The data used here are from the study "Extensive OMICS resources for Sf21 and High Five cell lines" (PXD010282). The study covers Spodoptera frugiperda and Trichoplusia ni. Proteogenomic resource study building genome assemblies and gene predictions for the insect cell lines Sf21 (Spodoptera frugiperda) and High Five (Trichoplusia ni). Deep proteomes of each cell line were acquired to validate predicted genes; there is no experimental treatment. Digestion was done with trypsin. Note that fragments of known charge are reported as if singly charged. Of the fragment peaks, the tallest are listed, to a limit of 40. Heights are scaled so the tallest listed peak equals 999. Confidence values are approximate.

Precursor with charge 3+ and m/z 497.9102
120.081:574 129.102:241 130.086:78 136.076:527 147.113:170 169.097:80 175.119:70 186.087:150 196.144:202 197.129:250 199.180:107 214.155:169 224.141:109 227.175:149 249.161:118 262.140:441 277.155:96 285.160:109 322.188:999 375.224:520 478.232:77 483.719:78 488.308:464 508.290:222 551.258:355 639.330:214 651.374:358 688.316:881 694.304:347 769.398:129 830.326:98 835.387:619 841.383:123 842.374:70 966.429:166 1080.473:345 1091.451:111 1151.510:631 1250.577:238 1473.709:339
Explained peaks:
* 120.081 = Imm-F
* 175.119 = y1
* 186.087 = internal AN
* 214.155 = a2
* 224.141 = b2-H2O
* 322.188 = y2
* 483.719 = y7++
* 508.290 = b5-H2O
* 551.258 = y4
* 639.330 = b6-H2O
* 688.316 = y5
* 835.387 = y6
* 966.429 = y7
* 1080.473 = y8
* 1151.510 = y9
* 1250.577 = y10
Putative IDs:
1. QLVANMFHNDFR: 99%
Modified residues: none; Measured neutral mass: 1490.709 Da; Stretches of unproven order: Q1-L2, N9-D10